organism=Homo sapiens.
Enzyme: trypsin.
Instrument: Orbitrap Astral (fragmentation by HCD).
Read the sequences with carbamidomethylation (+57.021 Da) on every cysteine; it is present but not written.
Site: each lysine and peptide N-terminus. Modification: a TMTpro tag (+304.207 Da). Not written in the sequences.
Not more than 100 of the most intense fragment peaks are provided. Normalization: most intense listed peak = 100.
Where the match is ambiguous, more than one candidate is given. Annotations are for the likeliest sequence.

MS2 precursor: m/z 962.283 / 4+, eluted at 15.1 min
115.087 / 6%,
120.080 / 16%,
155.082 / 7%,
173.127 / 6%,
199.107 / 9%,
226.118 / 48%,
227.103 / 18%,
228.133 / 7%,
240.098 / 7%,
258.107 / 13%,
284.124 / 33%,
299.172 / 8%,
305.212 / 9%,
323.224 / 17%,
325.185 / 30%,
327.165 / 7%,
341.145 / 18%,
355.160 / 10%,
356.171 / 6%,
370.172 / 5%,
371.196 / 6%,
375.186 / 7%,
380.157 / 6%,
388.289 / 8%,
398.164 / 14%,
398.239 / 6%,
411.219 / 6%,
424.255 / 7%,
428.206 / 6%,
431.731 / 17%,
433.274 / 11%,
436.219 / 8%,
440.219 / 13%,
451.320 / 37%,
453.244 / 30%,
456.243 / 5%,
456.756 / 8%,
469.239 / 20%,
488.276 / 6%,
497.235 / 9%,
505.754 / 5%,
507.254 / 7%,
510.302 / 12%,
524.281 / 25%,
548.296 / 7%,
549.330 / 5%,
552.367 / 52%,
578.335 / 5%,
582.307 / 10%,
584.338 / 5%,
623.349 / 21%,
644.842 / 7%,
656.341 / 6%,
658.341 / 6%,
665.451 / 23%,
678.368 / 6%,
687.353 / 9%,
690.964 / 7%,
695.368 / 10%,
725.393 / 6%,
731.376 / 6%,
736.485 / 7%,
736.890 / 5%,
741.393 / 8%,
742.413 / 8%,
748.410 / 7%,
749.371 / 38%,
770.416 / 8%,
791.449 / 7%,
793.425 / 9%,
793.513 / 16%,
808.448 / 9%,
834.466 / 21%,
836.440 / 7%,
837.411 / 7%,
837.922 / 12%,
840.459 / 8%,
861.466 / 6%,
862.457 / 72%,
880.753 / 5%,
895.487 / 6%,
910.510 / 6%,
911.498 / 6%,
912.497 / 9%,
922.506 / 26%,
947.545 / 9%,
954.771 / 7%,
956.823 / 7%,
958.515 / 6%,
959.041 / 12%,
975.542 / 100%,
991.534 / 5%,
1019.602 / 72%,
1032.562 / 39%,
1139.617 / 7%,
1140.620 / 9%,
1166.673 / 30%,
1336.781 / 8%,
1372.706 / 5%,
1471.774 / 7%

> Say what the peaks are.
y1 451.320 | y2 552.367 | y3 665.451 | y4 736.485 | y5 793.513 | y7 1019.602 | y7^2 510.302 | y8 1166.673 | y10 1336.781 | b1 433.274 | b2 548.296 | b4 749.371 | b5 862.457 | b6 975.542 | b7 1032.562 | b11 1372.706 | b12 1471.774 | b4-H2O 731.376 | b6-NH3 958.515 | a5 834.466 | a6 947.545 | internal-GP 155.082 | internal-PE-CO 199.107 | internal-PQ 226.118 | internal-PE 227.103 | internal-NL 228.133 | internal-EGA-H2O 240.098 | internal-EGA 258.107 | internal-GPE 284.124 | internal-VQA 299.172 | internal-VPQ 325.185 | internal-GPEG 341.145 | internal-PEGA 355.160 | internal-SSTV 375.186 | internal-NLIG 398.239 | internal-VVPQ 424.255 | internal-PQVQ 453.244 | internal-PQVQA 524.281 | internal-PQVQAV 623.349 | imm. F 120.080 | whole tag 305.212

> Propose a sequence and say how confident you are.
{"QDSNLIGPEGGVLSSTVVPQVQAVFPEGALTK": "almost certain, 99%"}

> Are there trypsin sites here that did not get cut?
No.

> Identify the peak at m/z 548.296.
You are looking at b2 at m/z 548.296, which corresponds to the first 2 residues (QD), charge 1+.

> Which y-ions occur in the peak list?
y1, y2, y3, y4, y5, y7, y8 and y10.

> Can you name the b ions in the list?
b1, b2, b4, b5, b6, b7, b11 and b12.